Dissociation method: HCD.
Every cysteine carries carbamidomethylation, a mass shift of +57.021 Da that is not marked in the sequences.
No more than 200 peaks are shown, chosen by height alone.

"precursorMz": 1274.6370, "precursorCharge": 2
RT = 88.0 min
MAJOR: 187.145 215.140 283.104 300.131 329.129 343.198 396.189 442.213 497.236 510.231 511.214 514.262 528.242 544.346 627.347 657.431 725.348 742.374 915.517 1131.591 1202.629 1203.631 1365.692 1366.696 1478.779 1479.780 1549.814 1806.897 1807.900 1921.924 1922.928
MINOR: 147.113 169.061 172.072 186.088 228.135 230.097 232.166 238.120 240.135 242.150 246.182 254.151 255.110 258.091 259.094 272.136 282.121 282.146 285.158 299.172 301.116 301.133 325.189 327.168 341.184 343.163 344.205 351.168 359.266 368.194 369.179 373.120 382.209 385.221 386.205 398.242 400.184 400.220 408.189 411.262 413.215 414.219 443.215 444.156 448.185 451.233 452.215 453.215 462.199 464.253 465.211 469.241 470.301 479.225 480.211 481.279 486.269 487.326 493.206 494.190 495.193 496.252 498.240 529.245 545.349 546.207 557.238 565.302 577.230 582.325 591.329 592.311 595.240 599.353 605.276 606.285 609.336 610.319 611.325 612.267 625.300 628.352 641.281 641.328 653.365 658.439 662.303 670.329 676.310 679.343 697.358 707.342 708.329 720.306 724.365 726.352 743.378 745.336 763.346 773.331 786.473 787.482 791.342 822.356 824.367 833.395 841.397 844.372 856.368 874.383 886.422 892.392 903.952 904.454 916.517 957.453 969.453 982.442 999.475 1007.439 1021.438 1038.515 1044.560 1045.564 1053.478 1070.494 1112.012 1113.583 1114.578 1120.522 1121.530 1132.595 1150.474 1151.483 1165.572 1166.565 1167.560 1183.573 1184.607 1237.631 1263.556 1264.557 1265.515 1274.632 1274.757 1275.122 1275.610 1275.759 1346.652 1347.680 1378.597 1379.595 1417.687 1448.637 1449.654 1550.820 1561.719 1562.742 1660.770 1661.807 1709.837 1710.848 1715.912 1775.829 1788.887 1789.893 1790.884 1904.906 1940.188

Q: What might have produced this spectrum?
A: TLQGNLDPCALYASEEEIGQLVK
Match probability: 99%

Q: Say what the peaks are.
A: 147.11 is y1+, 172.07 is int. GN, 186.09 is int. QG, 187.15 is a2+, 215.14 is b2+, 228.14 is int. NL, 230.10 is int. PC-CO, 242.15 is int. LQ, 246.18 is y2+, 258.09 is int. PC, 259.09 is int. EE, 285.16 is int. GNL, 299.17 is int. LQG, 300.13 is int. QGN, 301.13 is int. QGN isotope, 325.19 is b3-H2O+, 329.13 is int. PCA, 343.16 is int. NLD, 343.20 is b3+, 344.21 is b3+ isotope, 359.27 is y3+, 373.12 is int. DPC, 382.21 is b4-H2O+, 398.24 is int. GQLV, 400.18 is int. GNLD, 400.22 is b4+, 413.22 is int. LQGN, 414.22 is int. LQGN isotope, 442.21 is int. PCAL, 443.22 is int. PCAL isotope, 444.16 is int. DPCA, 470.30 is y4-NH3+, 486.27 is a5+, 487.33 is y4+, 496.25 is b5-H2O+, 497.24 is b5-NH3+, 498.24 is b5-NH3+ isotope, 514.26 is b5+, 544.35 is y5+, 545.35 is y5+ isotope, 599.35 is a6+, 605.28 is int. PCALY, 609.34 is b6-H2O+, 610.32 is b6-NH3+, 611.33 is b6-NH3+ isotope, 627.35 is b6+, 628.35 is b6+ isotope, 657.43 is y6+, 658.44 is y6+ isotope, 676.31 is int. PCALYA, 724.37 is b7-H2O+, 725.35 is b7-NH3+, 726.35 is b7-NH3+ isotope, 742.37 is b7+, 743.38 is b7+ isotope, 786.47 is y7+, 787.48 is y7+ isotope, 903.95 is y16++, 904.45 is y16++ isotope, 915.52 is y8+, 916.52 is y8+ isotope, 1044.56 is y9+, 1045.56 is y9+ isotope, 1053.48 is b10-NH3+, 1070.49 is b10+, 1113.58 is y10-H2O+, 1114.58 is y10-H2O+ isotope, 1131.59 is y10+, 1132.60 is y10+ isotope, 1165.57 is b11-H2O+, 1183.57 is b11+, 1184.61 is y11-H2O+, 1202.63 is y11+, 1203.63 is y11+ isotope, 1274.63 is precursor++, 1346.65 is b12+, 1347.68 is y12-H2O+, 1365.69 is y12+, 1366.70 is y12+ isotope, 1417.69 is b13+, 1478.78 is y13+, 1479.78 is y13+ isotope, 1549.81 is y14+, 1550.82 is y14+ isotope, 1709.84 is y15+, 1710.85 is y15+ isotope, 1788.89 is y16-H2O+, 1789.89 is y16-H2O+ isotope, 1790.88 is y16-H2O+ 2nd isotope, 1806.90 is y16+, 1807.90 is y16+ isotope, 1904.91 is y17-NH3+, 1921.92 is y17+, 1922.93 is y17+ isotope

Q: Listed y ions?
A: y1, y2, y3, y4, y5, y6, y7, y8, y9, y10, y11, y12, y13, y14, y15, y16 and y17.

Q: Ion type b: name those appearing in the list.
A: b2, b3, b4, b5, b6, b7, b10, b11, b12 and b13.